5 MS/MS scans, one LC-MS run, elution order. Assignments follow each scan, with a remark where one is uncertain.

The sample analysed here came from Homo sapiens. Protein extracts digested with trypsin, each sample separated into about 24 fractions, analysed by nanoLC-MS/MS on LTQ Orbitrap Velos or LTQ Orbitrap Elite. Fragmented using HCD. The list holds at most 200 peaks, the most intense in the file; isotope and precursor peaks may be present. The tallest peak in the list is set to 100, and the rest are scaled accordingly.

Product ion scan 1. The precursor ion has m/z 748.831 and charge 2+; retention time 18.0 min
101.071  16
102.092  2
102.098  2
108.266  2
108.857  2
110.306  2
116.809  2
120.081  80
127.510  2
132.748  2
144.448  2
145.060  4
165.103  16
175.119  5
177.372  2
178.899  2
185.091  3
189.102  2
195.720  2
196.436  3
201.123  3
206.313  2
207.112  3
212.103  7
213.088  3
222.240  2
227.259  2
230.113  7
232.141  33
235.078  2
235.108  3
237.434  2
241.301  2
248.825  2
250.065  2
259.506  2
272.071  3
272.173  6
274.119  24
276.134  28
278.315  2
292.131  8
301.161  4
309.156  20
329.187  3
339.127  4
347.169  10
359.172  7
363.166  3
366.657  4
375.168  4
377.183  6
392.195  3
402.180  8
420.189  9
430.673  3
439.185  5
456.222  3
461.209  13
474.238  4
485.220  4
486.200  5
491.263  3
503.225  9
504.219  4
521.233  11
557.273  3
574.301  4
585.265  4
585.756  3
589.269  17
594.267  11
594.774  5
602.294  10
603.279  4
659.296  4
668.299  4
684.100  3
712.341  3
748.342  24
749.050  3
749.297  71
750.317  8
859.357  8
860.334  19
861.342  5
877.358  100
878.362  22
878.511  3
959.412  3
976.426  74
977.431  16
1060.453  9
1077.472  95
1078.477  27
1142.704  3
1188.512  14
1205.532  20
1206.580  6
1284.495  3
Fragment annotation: 877.358 [y7] | 1077.472 [y9] | 120.081 [imm F] | 976.426 [y8] | 232.141 [y2] | 276.134 [internal-FQ] | 1078.477 [y9 M+1] | 274.119 [b3-H2O] | 878.362 [y7 M+1] | 1205.532 [y10] | 860.334 [y7-NH3] | 589.269 [y5] | 977.431 [y8 M+1] | 101.071 [imm Q] | 1188.512 [y10-NH3] | 461.209 [y4] | 594.267 [y10-H2O 2+] | 521.233 [b5] | 602.294 [b6-H2O] | 347.169 [y3] | 1060.453 [y9-NH3] | 503.225 [b5-H2O] | 420.189 [b4] | 859.357 [y7-H2O] | 402.180 [b4-H2O] | 292.131 [b3] | 212.103 [internal-QT-H2O] | 359.172 [internal-FQT-H2O] | 230.113 [internal-QT] | 377.183 [internal-FQT] | 861.342 [y7-NH3 M+1] | 175.119 [y1] | 594.774 [y10-H2O 2+ M+1] | 439.185 [y7 2+] | 504.219 [b5-NH3] | 603.279 [y10 2+] | 145.060 [b2] | 668.299 [y11-NH3 2+] | 392.195 [a4] | 207.112 [internal-SF-CO] | 363.166 [internal-SFQ] | 959.412 [y8-NH3] | 235.108 [internal-SF] | 430.673 [y7-NH3 2+] | 201.123 [internal-TV]
Potential peptides:
1. GSFQTVQC(cam)QNDGR	0.99

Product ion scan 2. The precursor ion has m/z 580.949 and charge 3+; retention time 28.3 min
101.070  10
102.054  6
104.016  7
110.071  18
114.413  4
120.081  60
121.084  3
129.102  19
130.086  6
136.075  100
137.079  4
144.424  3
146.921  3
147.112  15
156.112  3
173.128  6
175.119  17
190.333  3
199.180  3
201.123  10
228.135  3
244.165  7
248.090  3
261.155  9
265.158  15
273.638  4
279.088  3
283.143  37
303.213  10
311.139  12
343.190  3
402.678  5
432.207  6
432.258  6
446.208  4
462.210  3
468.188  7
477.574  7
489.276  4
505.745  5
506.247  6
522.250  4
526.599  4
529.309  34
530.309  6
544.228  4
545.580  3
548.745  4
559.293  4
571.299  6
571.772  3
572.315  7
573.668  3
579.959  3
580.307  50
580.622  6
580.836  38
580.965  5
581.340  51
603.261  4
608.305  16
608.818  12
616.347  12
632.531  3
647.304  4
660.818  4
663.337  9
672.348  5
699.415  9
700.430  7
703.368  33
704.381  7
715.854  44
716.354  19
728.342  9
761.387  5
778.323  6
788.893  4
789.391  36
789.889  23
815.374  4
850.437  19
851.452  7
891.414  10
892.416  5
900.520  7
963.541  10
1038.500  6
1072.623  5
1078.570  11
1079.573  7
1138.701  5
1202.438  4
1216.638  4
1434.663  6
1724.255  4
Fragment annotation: 136.075 [imm Y] | 120.081 [imm F] | 715.854 [y12 2+] | 283.143 [a2] | 789.391 [y13 2+] | 529.309 [y4] | 703.368 [y6] | 789.889 [y13 2+ M+1] | 716.354 [y12 2+ M+1] | 850.437 [y7] | 110.071 [imm H] | 175.119 [y1] | 608.305 [y10 2+] | 265.158 [y4 2+] | 616.347 [y5] | 311.139 [b2] | 1078.570 [y9] | 891.414 [b7] | 963.541 [y8] | 101.070 [imm Q] | 303.213 [y2] | 663.337 [y11-H2O 2+] | 477.574 [y12 3+] | 1079.573 [y9 M+1] | 530.309 [y4 M+1] | 102.054 [imm E] | 778.323 [b6] | 432.258 [y3] | 672.348 [y11 2+] | 892.416 [b7 M+1] | 446.208 [b7 2+] | 526.599 [y13 3+] | 137.079 [imm Y M+1] | 343.190 [y6-H2O 2+] | 121.084 [imm F M+1]
Potential peptides:
1. YFSQHDLFSSPEKR	0.99

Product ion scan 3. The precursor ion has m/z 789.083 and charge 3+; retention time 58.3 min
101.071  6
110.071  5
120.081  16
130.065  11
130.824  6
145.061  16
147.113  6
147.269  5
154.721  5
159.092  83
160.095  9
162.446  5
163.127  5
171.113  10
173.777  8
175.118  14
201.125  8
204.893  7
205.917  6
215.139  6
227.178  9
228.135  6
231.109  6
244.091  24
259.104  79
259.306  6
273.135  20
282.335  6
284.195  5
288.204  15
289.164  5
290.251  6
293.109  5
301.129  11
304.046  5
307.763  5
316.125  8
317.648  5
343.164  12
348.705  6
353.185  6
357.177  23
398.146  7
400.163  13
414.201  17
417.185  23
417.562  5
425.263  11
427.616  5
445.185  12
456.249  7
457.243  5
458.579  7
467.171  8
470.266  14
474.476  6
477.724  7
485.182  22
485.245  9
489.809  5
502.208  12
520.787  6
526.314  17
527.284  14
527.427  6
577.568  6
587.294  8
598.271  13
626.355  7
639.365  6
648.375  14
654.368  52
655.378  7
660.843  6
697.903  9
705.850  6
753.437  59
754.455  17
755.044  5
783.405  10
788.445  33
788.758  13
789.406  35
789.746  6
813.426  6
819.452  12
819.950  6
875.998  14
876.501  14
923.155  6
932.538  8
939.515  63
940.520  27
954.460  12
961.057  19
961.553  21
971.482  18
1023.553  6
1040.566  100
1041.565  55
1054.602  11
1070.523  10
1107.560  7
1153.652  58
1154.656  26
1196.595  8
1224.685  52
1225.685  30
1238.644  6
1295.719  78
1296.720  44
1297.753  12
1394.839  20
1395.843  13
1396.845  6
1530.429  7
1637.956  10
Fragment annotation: 1040.566 [y8] | 159.092 [imm W] | 259.104 [b3] | 1295.719 [y11] | 939.515 [y7] | 753.437 [y6] | 1153.652 [y9] | 1041.565 [y8 M+1] | 1224.685 [y10] | 654.368 [y5] | 1296.720 [y11 M+1] | 1225.685 [y10 M+1] | 940.520 [y7 M+1] | 1154.656 [y9 M+1] | 244.091 [internal-DQ] | 357.177 [internal-LDQ] | 485.182 [b5-NH3] | 961.553 [y17 2+ M+1] | 273.135 [internal-NW-CO] | 961.057 [y17 2+] | 526.314 [y4] | 414.201 [internal-DQVA] | 145.061 [b2] | 288.204 [y2] | 875.998 [y15 2+] | 876.501 [y15 2+ M+1] | 470.266 [y7 2+] | 175.118 [y1] | 648.375 [y11 2+] | 598.271 [b6-NH3] | 502.208 [b5] | 445.185 [b4] | 343.164 [internal-DQV] | 819.452 [y14 2+] | 301.129 [internal-NW] | 425.263 [y3] | 171.113 [internal-GL] | 783.405 [parent-NH3 3+] | 1070.523 [b10] | 227.178 [internal-LL] | 697.903 [y12 2+] | 160.095 [imm W M+1] | 932.538 [y16 2+] | 655.378 [y5 M+1] | 456.249 [internal-LDQV] | 639.365 [y11-H2O 2+] | 819.950 [y14 2+ M+1] | 231.109 [a3] | 215.139 [internal-LT] | 1023.553 [y8-NH3] | 101.071 [imm Q] | 520.787 [y8 2+] | 228.135 [internal-QV] | 110.071 [imm H] | 284.195 [internal-GLL]
Potential peptides:
1. SGNWGLLDQVAALTWVQTHIR	0.99

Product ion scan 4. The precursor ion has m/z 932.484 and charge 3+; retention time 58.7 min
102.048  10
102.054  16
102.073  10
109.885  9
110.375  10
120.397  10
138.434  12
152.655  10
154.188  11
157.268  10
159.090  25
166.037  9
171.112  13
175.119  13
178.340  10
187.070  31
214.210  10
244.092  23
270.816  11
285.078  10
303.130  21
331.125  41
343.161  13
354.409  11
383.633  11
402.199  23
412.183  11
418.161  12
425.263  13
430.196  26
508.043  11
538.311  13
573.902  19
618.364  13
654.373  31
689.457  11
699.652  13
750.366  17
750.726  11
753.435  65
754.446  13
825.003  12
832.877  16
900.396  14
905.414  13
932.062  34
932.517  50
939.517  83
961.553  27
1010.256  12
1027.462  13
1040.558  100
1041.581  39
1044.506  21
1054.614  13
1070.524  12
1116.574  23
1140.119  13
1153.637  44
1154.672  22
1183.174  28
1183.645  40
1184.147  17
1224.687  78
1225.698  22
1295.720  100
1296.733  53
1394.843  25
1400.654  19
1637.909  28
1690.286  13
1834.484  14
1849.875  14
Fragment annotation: 1295.720 [y11] | 1040.558 [y8] | 939.517 [y7] | 1224.687 [y10] | 753.435 [y6] | 1296.733 [y11 M+1] | 1153.637 [y9] | 331.125 [b4] | 654.373 [y5] | 187.070 [internal-GE] | 430.196 [b5] | 159.090 [imm W] | 402.199 [a5] | 244.092 [internal-DQ] | 1225.698 [y10 M+1] | 303.130 [a4] | 1400.654 [b14] | 102.054 [imm E] | 171.112 [internal-GL] | 1027.462 [b11-NH3] | 175.119 [y1] | 425.263 [y3] | 343.161 [internal-DQV] | 754.446 [y6 M+1] | 412.183 [b5-H2O]
Potential peptides:
1. GSGEVSGNWGLLDQVAALTWVQTHIR with an M+1 precursor	0.85
2. none of these	0.15

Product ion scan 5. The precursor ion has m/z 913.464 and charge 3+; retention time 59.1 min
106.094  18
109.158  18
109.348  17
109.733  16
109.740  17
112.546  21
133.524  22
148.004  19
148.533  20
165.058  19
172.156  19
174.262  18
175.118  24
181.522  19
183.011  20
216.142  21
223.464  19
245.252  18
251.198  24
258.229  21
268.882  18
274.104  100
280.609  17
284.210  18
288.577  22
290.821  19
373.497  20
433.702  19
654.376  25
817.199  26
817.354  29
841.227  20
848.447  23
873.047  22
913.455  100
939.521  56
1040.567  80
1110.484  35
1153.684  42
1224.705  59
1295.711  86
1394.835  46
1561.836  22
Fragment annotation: 274.104 [b3] | 1295.711 [y11] | 1040.567 [y8] | 1224.705 [y10] | 939.521 [y7] | 817.354 [b8] | 654.376 [y5] | 175.118 [y1]
Potential peptides:
1. SGEVSGNWGLLDQ(deam)VAALTWVQTHIR	0.45
2. SGEVSGNWGLLDQVAALTWVQTHIR with an M+1 precursor	0.25
3. SGEVSGN(deam)WGLLDQVAALTWVQTHIR	0.20